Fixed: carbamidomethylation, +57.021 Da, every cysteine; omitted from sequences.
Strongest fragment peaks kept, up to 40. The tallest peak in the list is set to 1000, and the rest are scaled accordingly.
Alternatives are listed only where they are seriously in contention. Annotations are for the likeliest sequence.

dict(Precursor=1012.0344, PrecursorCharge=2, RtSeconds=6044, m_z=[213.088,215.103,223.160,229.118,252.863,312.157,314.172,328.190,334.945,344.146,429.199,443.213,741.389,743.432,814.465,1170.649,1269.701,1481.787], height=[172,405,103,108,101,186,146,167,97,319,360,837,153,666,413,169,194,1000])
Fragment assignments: 743.43 = y6, 814.47 = y7 +A, 1170.65 = y10 +NLE, 1269.70 = y11 +V, 1481.79 = y13 +PD, 741.39 = y13++, 215.10 = b2 +VD, 328.19 = b3 +I, 443.21 = b4 +D, 213.09 = int(PD), 229.12 = int(DI), 312.16 = int(DVP), 314.17 = int(LEA), 344.15 = int(DID)
Matches:
* VDIDVPDVNLEAPEGK(lac)LK: 0.35

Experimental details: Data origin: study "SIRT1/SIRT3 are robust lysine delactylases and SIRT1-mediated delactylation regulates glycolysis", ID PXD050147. Sample source (organism): Homo sapiens. Conditions of this sample: strain: HepG2; material: cells; health: hepatoblastoma; genotype: wild type; extract: lysine lactylation peptide enrichment (pan anti-Kla). Protease: trypsin. Note that the data were acquired on Q Exactive HF with HCD fragmentation.